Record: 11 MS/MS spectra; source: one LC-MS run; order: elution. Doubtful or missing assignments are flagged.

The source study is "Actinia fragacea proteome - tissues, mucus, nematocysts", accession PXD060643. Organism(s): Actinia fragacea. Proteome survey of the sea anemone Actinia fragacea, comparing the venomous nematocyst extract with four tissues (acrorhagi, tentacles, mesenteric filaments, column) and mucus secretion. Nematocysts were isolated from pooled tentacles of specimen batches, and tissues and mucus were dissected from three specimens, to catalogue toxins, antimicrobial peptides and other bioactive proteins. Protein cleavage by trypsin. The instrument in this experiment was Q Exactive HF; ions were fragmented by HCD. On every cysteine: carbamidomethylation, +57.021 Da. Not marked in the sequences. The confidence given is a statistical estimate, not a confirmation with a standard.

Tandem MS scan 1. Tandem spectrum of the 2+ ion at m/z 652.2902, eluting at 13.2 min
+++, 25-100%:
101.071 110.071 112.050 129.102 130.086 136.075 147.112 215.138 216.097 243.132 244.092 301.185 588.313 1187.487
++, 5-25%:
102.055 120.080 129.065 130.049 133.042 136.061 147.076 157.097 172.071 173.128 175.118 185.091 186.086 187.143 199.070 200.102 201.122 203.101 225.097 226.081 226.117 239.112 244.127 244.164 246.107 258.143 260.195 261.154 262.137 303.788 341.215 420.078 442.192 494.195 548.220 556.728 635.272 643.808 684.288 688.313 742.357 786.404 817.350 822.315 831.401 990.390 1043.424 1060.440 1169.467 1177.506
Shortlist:
#1 LENEEEEEPGK as its M+1 isotope	0.99
Annotated peaks: Imm-E = 102.055, y1-H2O = 129.102, y1-NH3 = 130.086, y1 = 147.112, a2 = 215.138, b2 = 243.132, y3 = 301.185, y6 = 688.313, y7 = 817.350, y9-NH3 = 1043.424, y9 = 1060.440

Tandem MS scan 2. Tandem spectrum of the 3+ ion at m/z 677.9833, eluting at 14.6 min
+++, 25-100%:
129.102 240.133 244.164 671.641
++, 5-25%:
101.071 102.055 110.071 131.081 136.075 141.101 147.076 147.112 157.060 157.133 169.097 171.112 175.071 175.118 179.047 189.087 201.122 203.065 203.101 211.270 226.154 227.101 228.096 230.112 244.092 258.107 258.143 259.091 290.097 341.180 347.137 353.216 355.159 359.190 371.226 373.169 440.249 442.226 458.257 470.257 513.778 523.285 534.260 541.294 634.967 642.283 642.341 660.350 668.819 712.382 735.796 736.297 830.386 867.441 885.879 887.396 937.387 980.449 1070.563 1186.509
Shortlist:
#1 EKDSDEQETEKIEPEPK as its M+1 isotope	0.90
Annotated peaks: Imm-Q = 101.071, a1 = 102.055, y1-H2O = 129.102, y1 = 147.112, y2-H2O = 226.154, b2-H2O = 240.133, y2 = 244.164, b2 = 258.143, internal TEK-H2O = 341.180, internal EKI-H2O = 353.216, b3-H2O = 355.159, internal TEK = 359.190, internal EKI = 371.226, b3 = 373.169, y4 = 470.257, precursor-H2O(3+) = 671.641, y6 = 712.382, b15-NH3(2+) = 885.879, y15(2+) = 887.396, y9 = 1070.563

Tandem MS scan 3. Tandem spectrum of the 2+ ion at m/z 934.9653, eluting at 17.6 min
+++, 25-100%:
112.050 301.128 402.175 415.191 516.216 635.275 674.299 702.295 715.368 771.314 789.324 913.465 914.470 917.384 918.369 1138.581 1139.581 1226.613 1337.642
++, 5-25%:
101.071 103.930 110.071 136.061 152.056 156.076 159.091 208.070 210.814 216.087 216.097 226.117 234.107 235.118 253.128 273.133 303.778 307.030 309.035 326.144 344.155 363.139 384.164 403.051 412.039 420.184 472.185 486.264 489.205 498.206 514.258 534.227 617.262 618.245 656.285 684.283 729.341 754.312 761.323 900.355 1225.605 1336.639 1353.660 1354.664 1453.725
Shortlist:
#1 NTQAVQ(deam)SPQPTPNASQAK as its M+1 isotope	0.50
#2 NTQAVQSPQPTPNASQAK as its M+2 isotope	0.35
Deamidation and a 13C precursor both add about 1 Da.
Annotated peaks under the best match: Imm-Q = 101.071, b2 = 216.097, b3-H2O = 326.144, b3 = 344.155, b4 = 415.191, y5-H2O = 486.264, b5 = 514.258, y7 = 715.368, y9 = 913.465, y9+i = 914.470, y11 = 1138.581, y11+i = 1139.581, y12 = 1225.605, y12+i = 1226.613, y13-H2O = 1336.639, y13-H2O+i = 1337.642, y13 = 1354.664, y14 = 1453.725

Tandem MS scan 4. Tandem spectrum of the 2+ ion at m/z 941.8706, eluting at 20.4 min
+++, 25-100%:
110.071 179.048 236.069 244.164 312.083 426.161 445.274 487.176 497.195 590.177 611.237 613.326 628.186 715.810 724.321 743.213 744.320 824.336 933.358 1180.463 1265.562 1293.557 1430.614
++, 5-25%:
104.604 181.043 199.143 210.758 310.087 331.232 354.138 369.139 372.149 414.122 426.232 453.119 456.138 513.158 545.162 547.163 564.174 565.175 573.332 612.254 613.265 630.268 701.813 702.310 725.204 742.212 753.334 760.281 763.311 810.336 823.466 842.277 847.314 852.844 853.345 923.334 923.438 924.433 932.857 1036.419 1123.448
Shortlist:
#1 RGEGQSCNFSGLHGCGC	0.99
Error: -2.0 ppm
Termini: one end was not made by the enzyme
Annotated peaks: Imm-H = 110.071, y1 = 179.048, y2 = 236.069, internal GEGQ = 372.149, y4 = 453.119, y5 = 590.177, b13(2+) = 715.810, b14(2+) = 744.320, y7 = 760.281, b15(2+) = 824.336, y8 = 847.314, b16(2+) = 852.844, b16(2+)+i = 853.345, precursor-H2O(2+) = 932.857, precursor-NH3(2+) = 933.358, b9 = 1036.419, b10 = 1123.448, b11 = 1180.463, a12 = 1265.562, b12 = 1293.557, b13 = 1430.614

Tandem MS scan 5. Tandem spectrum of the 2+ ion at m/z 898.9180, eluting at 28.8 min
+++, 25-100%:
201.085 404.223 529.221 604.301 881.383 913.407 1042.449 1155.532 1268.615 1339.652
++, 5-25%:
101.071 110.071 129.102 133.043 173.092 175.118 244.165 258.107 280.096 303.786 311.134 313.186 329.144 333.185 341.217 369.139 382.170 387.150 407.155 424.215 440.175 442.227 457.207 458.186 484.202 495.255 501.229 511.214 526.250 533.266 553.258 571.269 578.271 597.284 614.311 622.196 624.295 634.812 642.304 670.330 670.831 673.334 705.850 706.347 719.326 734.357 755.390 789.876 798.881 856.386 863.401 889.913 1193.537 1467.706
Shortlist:
#1 AEEGAALLEGHDAEAGTR	0.99
Error: -6.8 ppm
Termini: one end was not made by the enzyme
Annotated peaks: Imm-H = 110.071, a2 = 173.092, y1 = 175.118, b2 = 201.085, internal EGA = 258.107, internal GAAL = 313.186, internal EGAA = 329.144, y3 = 333.185, b4-H2O = 369.139, b4 = 387.150, y4 = 404.223, b5-H2O = 440.175, y9(2+) = 457.207, b5 = 458.186, a6 = 501.229, b6-H2O = 511.214, b6 = 529.221, y5 = 533.266, y11(2+) = 578.271, y6 = 604.301, a7 = 614.311, b7-H2O = 624.295, y12(2+) = 634.812, b7 = 642.304, y13(2+) = 670.330, y13(2+)+i = 670.831, y14(2+) = 705.850, y14(2+)+i = 706.347, y7 = 719.326, y15(2+) = 734.357, b8 = 755.390, y16-H2O(2+) = 789.876, y16(2+) = 798.881, y8 = 856.386, y17(2+) = 863.401, precursor-H2O(2+) = 889.913, y9 = 913.407, y10 = 1042.449, y11 = 1155.532, b12 = 1193.537, y12 = 1268.615, y13 = 1339.652, y15 = 1467.706

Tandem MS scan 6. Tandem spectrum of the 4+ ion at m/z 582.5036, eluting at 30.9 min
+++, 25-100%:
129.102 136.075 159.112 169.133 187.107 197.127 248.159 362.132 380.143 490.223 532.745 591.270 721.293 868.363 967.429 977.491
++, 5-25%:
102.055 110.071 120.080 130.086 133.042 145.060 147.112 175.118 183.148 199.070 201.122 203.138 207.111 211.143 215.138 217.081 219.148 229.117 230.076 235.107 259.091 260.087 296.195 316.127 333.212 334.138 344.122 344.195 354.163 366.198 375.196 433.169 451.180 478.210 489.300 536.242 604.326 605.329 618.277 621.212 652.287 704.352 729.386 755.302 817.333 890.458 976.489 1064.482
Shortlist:
#1 LPIHDHDENYCDNLTDAER	0.90
Error: -2.9 ppm
Termini: one end was not made by the enzyme
Annotated peaks: Imm-E = 102.055, Imm-H = 110.071, Imm-C(cam) = 133.042, Imm-Y = 136.075, y1 = 175.118, a2 = 183.148, b2 = 211.143, y3 = 375.196, y4 = 490.223, b9(2+) = 536.242, y5 = 591.270, y6 = 704.352, b12(2+) = 755.302

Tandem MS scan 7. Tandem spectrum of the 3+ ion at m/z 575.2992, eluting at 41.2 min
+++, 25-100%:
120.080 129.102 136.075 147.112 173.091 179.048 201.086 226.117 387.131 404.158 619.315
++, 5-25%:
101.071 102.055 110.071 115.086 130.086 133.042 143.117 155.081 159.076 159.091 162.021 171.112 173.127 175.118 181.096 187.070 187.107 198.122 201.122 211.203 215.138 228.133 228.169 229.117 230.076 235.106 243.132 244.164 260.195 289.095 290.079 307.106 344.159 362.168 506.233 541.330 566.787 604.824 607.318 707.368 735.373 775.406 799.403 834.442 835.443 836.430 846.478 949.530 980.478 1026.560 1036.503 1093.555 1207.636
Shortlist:
#1 VKPGDHVIPTYIPQC	0.90
Error: -0.3 ppm
Termini: one end was not made by the enzyme
Annotated peaks: Imm-Q = 101.071, Imm-H = 110.071, Imm-C(cam) = 133.042, Imm-Y = 136.075, y1 = 179.048, b2 = 228.169, y2-H2O = 289.095, y2-NH3 = 290.079, y2 = 307.106, internal PTY-H2O = 344.159, internal PTY = 362.168, y3-NH3 = 387.131, y3 = 404.158, internal PGDHV = 506.233, internal PGDHVI = 619.315, b8 = 846.478, b10-H2O = 1026.560, b11 = 1207.636

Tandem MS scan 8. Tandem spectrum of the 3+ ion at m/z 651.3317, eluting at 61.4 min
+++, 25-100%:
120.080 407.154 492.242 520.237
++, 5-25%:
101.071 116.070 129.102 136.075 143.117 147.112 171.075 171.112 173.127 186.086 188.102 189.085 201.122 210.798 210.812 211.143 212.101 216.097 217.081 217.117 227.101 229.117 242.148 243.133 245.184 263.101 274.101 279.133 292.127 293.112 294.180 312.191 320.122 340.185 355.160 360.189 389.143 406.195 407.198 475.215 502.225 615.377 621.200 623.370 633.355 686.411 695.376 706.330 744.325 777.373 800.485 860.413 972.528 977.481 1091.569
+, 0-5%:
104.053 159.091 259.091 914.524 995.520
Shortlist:
#1 VAFDPSGSVLSIASNDGSVK as its M+2 isotope	0.90
Annotated peaks: Imm-F = 120.080, y1-H2O = 129.102, a2 = 143.117, y1 = 147.112, b2 = 171.112, y7 = 706.330, y8 = 777.373, b9 = 860.413, y10 = 977.481

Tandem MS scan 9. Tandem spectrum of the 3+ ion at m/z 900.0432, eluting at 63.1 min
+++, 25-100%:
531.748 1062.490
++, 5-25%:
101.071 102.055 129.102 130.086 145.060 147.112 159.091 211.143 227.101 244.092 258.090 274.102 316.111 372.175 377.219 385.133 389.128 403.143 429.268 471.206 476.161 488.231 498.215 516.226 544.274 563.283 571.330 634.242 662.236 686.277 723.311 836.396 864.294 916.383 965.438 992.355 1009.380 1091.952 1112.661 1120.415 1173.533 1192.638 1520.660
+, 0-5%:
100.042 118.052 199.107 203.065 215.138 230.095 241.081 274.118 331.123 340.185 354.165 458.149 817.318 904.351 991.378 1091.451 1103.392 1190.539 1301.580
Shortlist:
#1 NDTEEAYNDITEMGASEM(ox)SRFNR as its M+2 isotope	0.30
#2 NDTEEAYNDITEM(ox)GASEMSRFNR as its M+2 isotope	0.25
These differ only in where the modification sits.
Annotated peaks under the best match: Imm-E = 102.055, b3 = 331.123, y5(2+) = 340.185, y11 = 1301.580

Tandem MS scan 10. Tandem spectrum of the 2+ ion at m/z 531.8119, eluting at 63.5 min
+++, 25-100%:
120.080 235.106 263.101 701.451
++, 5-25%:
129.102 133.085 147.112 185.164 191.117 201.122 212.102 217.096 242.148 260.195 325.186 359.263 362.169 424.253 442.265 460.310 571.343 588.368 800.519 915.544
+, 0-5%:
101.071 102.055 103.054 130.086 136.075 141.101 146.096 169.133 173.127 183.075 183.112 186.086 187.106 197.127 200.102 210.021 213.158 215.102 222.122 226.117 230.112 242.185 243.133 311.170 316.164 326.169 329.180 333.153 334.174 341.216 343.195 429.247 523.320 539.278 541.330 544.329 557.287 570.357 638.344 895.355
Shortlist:
#1 FDVLQTVLK	0.99
Error: -2.7 ppm
Termini: one end was not made by the enzyme
Annotated peaks: Imm-Q = 101.071, Imm-F = 120.080, y1-H2O = 129.102, y1-NH3 = 130.086, y1 = 147.112, internal TV-CO = 173.127, internal TV-H2O = 183.112, internal VL-CO = 185.164, internal DV-CO = 187.106, internal TV = 201.122, internal QT-H2O = 212.102, internal VL = 213.158, internal DV = 215.102, internal QT = 230.112, a2 = 235.106, internal LQ = 242.148, y2-H2O = 242.185, y2 = 260.195, b2 = 263.101, internal QTV-H2O = 311.170, internal LQT-H2O = 325.186, internal QTV = 329.180, a3 = 334.174, internal VLQ = 341.216, internal LQT = 343.195, y3 = 359.263, b3 = 362.169, internal VLQT = 442.265, y4 = 460.310, y5-H2O = 570.357, y5-NH3 = 571.343, y5 = 588.368, y6 = 701.451, y7 = 800.519, y8 = 915.544

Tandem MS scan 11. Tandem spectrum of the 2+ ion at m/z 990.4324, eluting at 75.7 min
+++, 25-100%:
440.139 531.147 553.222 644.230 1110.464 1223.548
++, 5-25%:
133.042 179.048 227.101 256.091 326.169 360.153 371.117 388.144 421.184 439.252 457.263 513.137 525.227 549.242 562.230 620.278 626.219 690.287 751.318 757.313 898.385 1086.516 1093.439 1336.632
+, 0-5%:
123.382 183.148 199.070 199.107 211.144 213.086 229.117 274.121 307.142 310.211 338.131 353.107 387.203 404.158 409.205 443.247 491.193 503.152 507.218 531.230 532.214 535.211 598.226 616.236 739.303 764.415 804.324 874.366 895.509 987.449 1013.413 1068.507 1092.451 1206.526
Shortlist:
#1 TN(-nh3)GDCLLLPDFMAQNCK	0.70
Annotated peaks: Imm-C(cam) = 133.042, internal LP-CO = 183.148, b2 = 199.070, internal LP = 211.144, internal PD = 213.086, b3 = 256.091, internal CL = 274.121, y2 = 307.142, internal LPD = 326.169, b4-H2O = 353.107, internal PDF = 360.153, b4 = 371.117, internal CLL = 387.203, y3-NH3 = 404.158, y3 = 421.184, internal LLPD = 439.252, internal PDFM = 491.193, a5 = 503.152, b5-H2O = 513.137, b5 = 531.147, y4-H2O = 531.230, y4-NH3 = 532.214, y4 = 549.242, internal PDFMA = 562.230, a6 = 616.236, y5 = 620.278, b6-H2O = 626.219, b6 = 644.230, internal PDFMAQ = 690.287, b7-H2O = 739.303, y6 = 751.318, b7 = 757.313, y7 = 898.385, y8 = 1013.413, y9-H2O = 1092.451, y9-NH3 = 1093.439, y9 = 1110.464, y10-NH3 = 1206.526, y10 = 1223.548, y11 = 1336.632